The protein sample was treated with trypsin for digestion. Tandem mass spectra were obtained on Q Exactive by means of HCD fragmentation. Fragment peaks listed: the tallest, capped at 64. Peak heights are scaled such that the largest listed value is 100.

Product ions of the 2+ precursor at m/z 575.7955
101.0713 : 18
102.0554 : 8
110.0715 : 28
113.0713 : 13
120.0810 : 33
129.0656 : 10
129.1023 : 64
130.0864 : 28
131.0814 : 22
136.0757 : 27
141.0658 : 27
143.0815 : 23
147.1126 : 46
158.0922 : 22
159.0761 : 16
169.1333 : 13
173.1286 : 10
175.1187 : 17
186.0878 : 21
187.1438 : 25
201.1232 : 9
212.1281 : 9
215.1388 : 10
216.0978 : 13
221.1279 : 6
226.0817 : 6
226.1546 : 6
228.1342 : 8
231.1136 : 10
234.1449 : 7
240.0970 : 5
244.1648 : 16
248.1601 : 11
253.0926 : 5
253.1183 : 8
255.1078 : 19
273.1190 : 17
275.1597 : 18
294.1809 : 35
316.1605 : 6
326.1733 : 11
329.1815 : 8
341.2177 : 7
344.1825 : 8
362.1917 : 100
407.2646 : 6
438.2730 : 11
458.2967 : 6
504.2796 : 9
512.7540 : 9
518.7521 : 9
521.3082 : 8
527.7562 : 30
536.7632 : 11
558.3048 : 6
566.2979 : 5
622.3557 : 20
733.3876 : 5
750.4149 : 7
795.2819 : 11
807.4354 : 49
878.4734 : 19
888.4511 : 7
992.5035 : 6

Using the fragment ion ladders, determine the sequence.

The precursor sits at m/z 575.7955 with charge 2+, so the neutral mass is 1149.576 Da.

y series, C-terminal residue first, counted from water plus a proton (19.018):
y1 147.1126: +128.0948 = K
y2 294.1809: +147.0683 = F
y3 407.2646: +113.0837 = L/I
y4 521.3082: +114.0436 = N
y5 622.3557: +101.0475 = T
y6 750.4149: +128.0592 = Q
y7 807.4354: +57.0205 = G
y8 878.4734: +71.0380 = A
Gap from the last y ion to MH+: 272.11 = a gap, not read here

b ladder, read from the N-terminal end, beginning with a proton (1.007):
b2 159.0761: +158.0688 = tentatively A + S, or G + T, order unknown
b3 273.1190: +114.0429 = N

These singly charged ions give only part of the sequence: <158.0688>NAGQTNLFK. Any L could be I.

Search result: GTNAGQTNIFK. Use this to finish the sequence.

158.0688 = GT (calculated 158.069)
Its calculated mass is 1149.578 Da, and the precursor gives 1149.576.

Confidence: high
Peaks accounted for: 147.11: y(1); 294.18: y(2); 407.26: y(3); 521.31: y(4); 622.36: y(5); 750.41: y(6); 807.44: y(7); 878.47: y(8); 159.08: b(2); 273.12: b(3); 129.10: y(1)-H2O; 130.09: y(1)-NH3; 504.28: y(4)-NH3; 733.39: y(6)-NH3; 141.07: b(2)-H2O; 255.11: b(3)-H2O; 131.08: a(2); 329.18: internal-TNI; 101.07: immonium Q; 120.08: immonium F